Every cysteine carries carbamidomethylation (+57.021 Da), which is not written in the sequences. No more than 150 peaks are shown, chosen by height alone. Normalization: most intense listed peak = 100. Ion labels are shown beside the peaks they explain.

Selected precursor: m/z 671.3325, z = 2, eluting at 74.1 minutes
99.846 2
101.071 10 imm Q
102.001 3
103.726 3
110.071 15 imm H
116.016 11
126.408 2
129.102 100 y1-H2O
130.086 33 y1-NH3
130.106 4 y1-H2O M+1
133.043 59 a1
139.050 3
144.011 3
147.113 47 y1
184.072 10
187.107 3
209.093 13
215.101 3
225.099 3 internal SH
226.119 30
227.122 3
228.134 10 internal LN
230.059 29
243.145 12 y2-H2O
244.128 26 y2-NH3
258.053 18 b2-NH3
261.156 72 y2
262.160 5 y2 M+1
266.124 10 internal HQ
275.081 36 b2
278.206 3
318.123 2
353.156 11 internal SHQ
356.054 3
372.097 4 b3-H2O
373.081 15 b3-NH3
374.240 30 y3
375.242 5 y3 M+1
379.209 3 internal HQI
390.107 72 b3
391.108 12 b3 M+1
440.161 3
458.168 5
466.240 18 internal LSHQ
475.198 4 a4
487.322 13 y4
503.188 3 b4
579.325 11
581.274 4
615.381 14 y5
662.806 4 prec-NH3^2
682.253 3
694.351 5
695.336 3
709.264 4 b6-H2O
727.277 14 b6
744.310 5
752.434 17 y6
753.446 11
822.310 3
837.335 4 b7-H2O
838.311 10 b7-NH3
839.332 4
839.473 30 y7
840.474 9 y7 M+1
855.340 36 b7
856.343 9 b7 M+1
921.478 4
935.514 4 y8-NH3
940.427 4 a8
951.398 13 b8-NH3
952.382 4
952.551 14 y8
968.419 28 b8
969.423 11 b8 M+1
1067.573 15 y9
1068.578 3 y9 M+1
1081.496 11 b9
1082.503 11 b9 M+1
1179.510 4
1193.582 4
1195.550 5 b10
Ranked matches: {"CNDLSHQILNK": 0.99}
Chemical formula: C55H92N18O19S
Calculated mass: 1340.6507 Da
Intensity explained: 82%
Cleavages seen: 9 of 10
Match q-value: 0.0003
Precursor neutral mass: 1340.650 Da
Residues whose order the peaks leave open: C1-N2

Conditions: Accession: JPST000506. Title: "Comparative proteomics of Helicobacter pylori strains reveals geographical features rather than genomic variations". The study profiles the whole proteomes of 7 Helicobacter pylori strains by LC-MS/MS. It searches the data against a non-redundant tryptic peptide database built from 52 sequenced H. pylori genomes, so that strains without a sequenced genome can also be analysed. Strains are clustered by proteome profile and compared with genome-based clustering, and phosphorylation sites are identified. Experimental condition: organism: Helicobacter pylori. Proteins were proteolysed with trypsin.